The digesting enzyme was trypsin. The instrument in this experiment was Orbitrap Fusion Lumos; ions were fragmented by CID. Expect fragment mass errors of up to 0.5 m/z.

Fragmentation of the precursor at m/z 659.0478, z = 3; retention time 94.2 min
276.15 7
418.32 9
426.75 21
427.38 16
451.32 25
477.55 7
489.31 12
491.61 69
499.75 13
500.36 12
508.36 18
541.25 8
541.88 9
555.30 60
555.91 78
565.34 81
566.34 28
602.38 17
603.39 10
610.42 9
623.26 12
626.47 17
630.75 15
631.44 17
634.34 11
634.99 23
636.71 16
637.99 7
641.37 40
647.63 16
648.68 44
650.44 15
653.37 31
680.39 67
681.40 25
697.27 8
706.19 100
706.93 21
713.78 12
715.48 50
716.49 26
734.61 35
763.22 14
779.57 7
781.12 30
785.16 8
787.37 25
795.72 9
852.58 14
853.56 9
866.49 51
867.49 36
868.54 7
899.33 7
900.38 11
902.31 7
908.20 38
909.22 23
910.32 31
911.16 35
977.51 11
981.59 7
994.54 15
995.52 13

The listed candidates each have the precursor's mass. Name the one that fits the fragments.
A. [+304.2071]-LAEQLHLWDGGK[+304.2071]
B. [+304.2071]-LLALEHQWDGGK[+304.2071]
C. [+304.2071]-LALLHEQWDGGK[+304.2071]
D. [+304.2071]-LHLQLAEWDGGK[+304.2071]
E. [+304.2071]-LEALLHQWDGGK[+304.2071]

C
b and y ions with a match: 13 for A, 19 for B, 21 for C, 14 for D and 17 for E.

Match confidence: very high
Annotation: 418.32 -> b1, 426.75 -> b5++, 451.32 -> y1, 489.31 -> b2, 491.61 -> b6++, 508.36 -> y2, 555.30 -> b7++, 565.34 -> y3, 566.34 -> y3 isotope, 602.38 -> b3, 630.75 -> y8++, 648.68 -> b8++, 653.37 -> precursor-H2O+++, 680.39 -> y4, 681.40 -> y4 isotope, 706.19 -> b9++, 715.48 -> b4, 716.49 -> b4 isotope, 734.61 -> b10++, 763.22 -> b11++, 779.57 -> y11++, 852.58 -> b5, 853.56 -> b5 isotope, 866.49 -> y5, 867.49 -> y5 isotope, 977.51 -> y6-NH3, 981.59 -> b6, 994.54 -> y6